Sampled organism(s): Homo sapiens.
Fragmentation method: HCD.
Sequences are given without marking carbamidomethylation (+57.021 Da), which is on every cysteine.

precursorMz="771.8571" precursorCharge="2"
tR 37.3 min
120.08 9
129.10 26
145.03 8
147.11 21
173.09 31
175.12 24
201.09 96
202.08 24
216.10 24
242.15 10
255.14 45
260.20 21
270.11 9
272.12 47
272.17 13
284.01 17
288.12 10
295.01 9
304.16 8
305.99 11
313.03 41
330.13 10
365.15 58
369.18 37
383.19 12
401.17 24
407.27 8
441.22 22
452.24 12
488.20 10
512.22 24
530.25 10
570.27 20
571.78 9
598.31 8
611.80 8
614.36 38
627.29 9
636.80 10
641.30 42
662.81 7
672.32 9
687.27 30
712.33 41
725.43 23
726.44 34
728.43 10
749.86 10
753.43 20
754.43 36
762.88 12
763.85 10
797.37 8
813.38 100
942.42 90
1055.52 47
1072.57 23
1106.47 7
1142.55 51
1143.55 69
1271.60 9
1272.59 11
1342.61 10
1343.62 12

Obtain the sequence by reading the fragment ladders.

With a charge of 2+, the precursor at m/z 771.8571 amounts to 1541.700 Da as a neutral molecule.

Take water plus a proton (19.018) as the start and read the y series from the C-terminus:
y1 175.12: +156.10 = R
y2 304.16: +129.04 = E
y3 441.22: +137.06 = H
y4 570.27: +129.05 = E
y5 641.30: +71.03 = A
y6 712.33: +71.03 = A
y7 813.38: +101.05 = T
y8 942.42: +129.04 = E
y9 1055.52: +113.10 = L/I
y10 1142.55: +87.03 = S
y11 1271.60: +129.05 = E
Delta (MH+ - last y): 271.11 = an unread stretch

b series, N-terminal residue first, counted from a proton (1.007):
b2 201.09: +200.08 = a gap that could be A + E
b3 272.12: +71.03 = A
b4 401.17: +129.05 = E
b5 488.20: +87.03 = S

Reading, N- to C-terminus: [200.08 Da]AESLETAAEHER (unresolved stretches are given as masses). Read L as L or I.

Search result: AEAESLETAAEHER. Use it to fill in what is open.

The gap of 200.08 is AE, calculated 200.080.
The whole peptide comes to 1541.696 Da, against 1541.700 measured.

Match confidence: almost certain
Peak assignments: y1 175.12 | y2 304.16 | y3 441.22 | y4 570.27 | y5 641.30 | y6 712.33 | y7 813.38 | y8 942.42 | y9 1055.52 | y10 1142.55 | y10(2+) 571.78 | y11 1271.60 | y12 1342.61 | b2 201.09 | b3 272.12 | b4 401.17 | b5 488.20 | y11-H2O(2+) 627.29 | y12-H2O(2+) 662.81 | a2 173.09 | int(AES-H2O) 270.11 | int(AES) 288.12 | int(EAE) 330.13 | y10 iso1 1143.55